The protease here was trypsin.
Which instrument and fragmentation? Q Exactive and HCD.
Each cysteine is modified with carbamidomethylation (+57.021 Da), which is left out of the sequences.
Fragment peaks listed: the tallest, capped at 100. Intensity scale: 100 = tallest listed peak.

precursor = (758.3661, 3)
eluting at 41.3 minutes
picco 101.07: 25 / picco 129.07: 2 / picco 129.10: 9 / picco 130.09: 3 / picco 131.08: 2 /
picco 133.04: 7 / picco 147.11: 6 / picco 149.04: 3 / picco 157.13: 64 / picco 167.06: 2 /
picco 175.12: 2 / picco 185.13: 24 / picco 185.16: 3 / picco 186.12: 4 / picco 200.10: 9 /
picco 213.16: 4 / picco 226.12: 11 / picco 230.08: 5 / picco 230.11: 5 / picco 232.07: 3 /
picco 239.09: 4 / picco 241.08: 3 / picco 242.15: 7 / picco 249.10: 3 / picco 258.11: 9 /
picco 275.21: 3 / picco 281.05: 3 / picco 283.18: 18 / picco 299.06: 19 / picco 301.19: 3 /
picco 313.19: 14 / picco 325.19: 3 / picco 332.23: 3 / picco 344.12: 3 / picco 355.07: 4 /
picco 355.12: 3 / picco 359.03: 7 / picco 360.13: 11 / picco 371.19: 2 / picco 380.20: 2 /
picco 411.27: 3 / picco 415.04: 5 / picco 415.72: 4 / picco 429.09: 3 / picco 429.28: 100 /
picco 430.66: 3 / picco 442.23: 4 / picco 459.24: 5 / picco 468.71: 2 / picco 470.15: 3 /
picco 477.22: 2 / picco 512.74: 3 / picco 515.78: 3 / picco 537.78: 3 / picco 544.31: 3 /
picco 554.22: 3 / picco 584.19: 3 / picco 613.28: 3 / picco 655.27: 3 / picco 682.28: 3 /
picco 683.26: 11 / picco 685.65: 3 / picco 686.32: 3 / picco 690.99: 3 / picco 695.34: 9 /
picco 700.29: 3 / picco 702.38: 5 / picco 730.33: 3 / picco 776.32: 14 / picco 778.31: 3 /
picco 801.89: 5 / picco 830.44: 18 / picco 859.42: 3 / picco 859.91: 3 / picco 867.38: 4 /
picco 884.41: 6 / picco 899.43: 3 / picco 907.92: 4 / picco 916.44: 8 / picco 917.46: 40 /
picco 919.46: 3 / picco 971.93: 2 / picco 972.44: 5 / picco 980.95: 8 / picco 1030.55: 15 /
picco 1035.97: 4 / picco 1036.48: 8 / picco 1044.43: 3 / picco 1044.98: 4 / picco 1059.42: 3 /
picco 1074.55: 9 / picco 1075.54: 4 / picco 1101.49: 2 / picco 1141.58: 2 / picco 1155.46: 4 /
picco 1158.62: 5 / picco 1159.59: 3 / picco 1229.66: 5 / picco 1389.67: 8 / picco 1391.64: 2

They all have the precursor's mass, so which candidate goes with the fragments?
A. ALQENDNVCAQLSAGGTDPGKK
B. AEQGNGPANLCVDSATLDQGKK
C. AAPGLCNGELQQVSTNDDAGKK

The answer is A, ALQENDNVCAQLSAGGTDPGKK.

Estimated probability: 99%
Assigned peaks:
101.07,imm(Q)
129.07,int AG
129.10,y(1)-H2O
130.09,y(1)-NH3
133.04,imm(C(cam))
147.11,y(1)
157.13,a(2)
185.13,b(2)
186.12,int GK
200.10,int AQ
230.08,int ND
230.11,int QE-CO
232.07,int CA
242.15,int LQ
258.11,int QE
275.21,y(2)
283.18,int PGK
313.19,b(3)
332.23,y(3)
344.12,int NDN
360.13,int CAQ
371.19,y(8)-H2O^2
380.20,y(8)^2
411.27,y(4)-H2O
415.72,y(9)^2
429.28,y(4)
442.23,b(4)
459.24,y(10)^2
515.78,y(11)^2
544.31,y(5)
686.32,y(14)-H2O^2
695.34,y(14)^2
702.38,y(7)
801.89,y(16)^2
830.44,y(9)
859.42,y(17)^2
867.38,b(8)-NH3
884.41,b(8)
907.92,y(18)-NH3^2
916.44,y(18)^2
917.46,y(10)
971.93,y(19)-H2O^2
972.44,y(19)-NH3^2
980.95,y(19)^2
1030.55,y(11)
1035.97,y(20)-H2O^2
1036.48,y(20)-NH3^2
1044.43,b(9)
1044.98,y(20)^2
1141.58,y(12)-NH3
1158.62,y(12)
1229.66,y(13)
1389.67,y(14)